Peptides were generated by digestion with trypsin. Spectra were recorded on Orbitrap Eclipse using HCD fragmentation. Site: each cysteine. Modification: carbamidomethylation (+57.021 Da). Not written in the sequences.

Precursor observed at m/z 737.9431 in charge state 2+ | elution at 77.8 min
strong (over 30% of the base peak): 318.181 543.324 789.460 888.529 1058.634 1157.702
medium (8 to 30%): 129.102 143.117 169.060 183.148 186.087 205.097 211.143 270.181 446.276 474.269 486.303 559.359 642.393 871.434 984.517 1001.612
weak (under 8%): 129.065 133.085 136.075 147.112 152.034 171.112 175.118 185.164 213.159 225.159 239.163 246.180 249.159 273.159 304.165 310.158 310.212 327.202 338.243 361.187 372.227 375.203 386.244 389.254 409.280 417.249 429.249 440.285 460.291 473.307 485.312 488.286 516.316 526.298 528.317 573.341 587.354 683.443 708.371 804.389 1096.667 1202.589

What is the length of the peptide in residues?
14 amino acid residues.

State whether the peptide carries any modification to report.
No, there is none to report.

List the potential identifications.
FGIVGLVFVGPTLR - 99%

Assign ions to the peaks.
y(10) at 1058.634; y(7) at 789.460; y(8) at 888.529; y(5) at 543.324; y(11) at 1157.702; b(3) at 318.181; y(6) at 642.393; y(9) at 1001.612; internal GI-CO at 143.117; b(2) at 205.097; y(4) at 486.303; internal GIV at 270.181; a(5) at 446.276; a(6) at 559.359; b(5) at 474.269; y(3) at 389.254; b(4) at 417.249; b(6) at 587.354; internal IV-CO at 185.164; y(1) at 175.118; y(5)-NH3 at 526.298; internal IV at 213.159; internal GIVG at 327.202; y(3)-NH3 at 372.227; internal FVG at 304.165; internal GI at 171.112

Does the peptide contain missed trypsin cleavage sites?
Count: 0.

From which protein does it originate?
Mitochondrial inner membrane protein Mpv17 (Mpv17, Q9V492), residues 45 to 58.

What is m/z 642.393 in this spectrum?
The annotation at m/z 642.393 is y(6), which stands for the last 6 residues (VGPTLR), charge 1+.